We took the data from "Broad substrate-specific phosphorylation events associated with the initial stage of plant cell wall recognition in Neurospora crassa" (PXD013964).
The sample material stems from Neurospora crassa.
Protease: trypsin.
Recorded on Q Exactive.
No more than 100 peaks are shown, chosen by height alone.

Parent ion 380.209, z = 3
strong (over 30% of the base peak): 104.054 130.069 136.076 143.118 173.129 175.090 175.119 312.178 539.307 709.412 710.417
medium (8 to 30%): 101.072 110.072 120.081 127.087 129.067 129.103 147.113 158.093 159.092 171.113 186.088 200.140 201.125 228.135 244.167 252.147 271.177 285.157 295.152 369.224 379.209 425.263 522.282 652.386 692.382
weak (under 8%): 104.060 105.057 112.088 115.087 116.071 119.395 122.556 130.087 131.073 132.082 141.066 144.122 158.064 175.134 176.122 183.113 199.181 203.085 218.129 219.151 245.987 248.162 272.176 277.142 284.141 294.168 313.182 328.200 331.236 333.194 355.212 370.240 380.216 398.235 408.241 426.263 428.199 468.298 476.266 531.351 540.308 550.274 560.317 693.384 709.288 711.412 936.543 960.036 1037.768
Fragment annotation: 175.119 (y1), 312.178 (y2), 425.263 (y3), 539.307 (y4), 652.386 (y5), 709.412 (y6), 355.212 (y6++), 936.543 (y9), 203.085 (b2), 158.093 (y1-NH3), 294.168 (y2-H2O), 295.152 (y2-NH3), 408.241 (y3-NH3), 522.282 (y4-NH3), 692.382 (y6-NH3), 175.090 (a2), 101.072 (AG-CO internal), 129.067 (AG internal), 143.118 (GI-CO internal), 171.113 (GI internal), 186.088 (AGG internal), 200.140 (LN-CO internal), 228.135 (LN internal), 285.157 (GLN internal), 104.054 (imm(M)), 110.072 (imm(H)), 112.088 (imm(R-NH3)), 105.057 (imm(M) isotope), 144.122 (GI-CO internal isotope), 176.122 (y1 isotope), 313.182 (y2 isotope), 426.263 (y3 isotope), 540.308 (y4 isotope), 693.384 (y6-NH3 isotope), 710.417 (y6 isotope)
ID: MAGGIGLNIHR
Confidence in the match: 99%
Mods: none | Formula: C48H83N17O13S | Calculated mass: 1137.6077 Da | Intensity explained: 64% | Bond coverage: 7 of 10 | Protein: Ribonucleoside-diphosphate reductase large chain (rnr-1, Q9UW15) | Protein positions: 244-254 | Species: Neurospora crassa | Precursor neutral mass: 1137.605 Da | Residues whose order the peaks leave open: M1-A2, G3-I5